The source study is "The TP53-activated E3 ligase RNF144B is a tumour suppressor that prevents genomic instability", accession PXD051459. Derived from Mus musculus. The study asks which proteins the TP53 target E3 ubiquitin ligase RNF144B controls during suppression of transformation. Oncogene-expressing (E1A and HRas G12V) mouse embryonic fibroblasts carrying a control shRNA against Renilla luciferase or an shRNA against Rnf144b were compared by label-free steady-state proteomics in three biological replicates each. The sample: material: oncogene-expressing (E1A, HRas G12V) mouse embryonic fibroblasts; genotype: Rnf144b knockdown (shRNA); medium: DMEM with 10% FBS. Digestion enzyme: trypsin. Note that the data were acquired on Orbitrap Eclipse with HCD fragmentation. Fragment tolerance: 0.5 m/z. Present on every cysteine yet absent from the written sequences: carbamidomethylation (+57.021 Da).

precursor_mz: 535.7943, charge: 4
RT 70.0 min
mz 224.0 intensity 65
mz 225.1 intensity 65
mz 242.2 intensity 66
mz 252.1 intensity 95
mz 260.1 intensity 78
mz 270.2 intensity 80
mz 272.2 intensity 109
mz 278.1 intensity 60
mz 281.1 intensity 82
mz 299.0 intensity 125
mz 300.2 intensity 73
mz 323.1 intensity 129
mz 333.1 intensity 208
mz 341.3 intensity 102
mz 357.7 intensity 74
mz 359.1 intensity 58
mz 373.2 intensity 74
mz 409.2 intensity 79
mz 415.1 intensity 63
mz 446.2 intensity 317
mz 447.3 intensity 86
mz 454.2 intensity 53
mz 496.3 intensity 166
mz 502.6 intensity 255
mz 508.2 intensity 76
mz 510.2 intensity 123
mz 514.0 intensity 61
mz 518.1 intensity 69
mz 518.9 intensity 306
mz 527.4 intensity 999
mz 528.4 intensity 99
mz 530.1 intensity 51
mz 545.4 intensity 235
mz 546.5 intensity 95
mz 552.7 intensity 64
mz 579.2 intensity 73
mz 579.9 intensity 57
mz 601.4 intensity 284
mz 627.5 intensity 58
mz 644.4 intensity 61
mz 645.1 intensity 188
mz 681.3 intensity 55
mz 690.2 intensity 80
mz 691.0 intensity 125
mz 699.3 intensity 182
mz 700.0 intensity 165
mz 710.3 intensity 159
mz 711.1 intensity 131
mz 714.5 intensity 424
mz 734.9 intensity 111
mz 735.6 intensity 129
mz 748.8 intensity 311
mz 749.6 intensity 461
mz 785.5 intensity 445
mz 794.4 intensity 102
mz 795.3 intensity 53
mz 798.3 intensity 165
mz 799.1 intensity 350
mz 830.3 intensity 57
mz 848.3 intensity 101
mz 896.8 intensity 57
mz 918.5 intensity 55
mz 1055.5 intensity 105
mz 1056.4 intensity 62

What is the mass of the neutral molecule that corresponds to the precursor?
(m/z − 1.00728) × 4 = 2139.148 Da.

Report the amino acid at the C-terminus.
Arginine, symbol R.

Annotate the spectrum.
333.1 is y3 +TGR; 446.2 is y4 +L; 545.4 is y5 +V; 644.4 is y6 +V; 518.9 is y15(3+); 272.2 is b2 +DR; 373.2 is b3 +T; 918.5 is b8; 1055.5 is b9 +H; 699.3 is b13(2+); 748.8 is b14(2+) +V; 798.3 is b15(2+) +V; 848.3 is b16(2+) +V; 447.3 is y4 iso1; 546.5 is y5 iso1; 1056.4 is b9 iso1

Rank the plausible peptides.
#1 DRTDVFAIHPTSGVVVLTGR, confident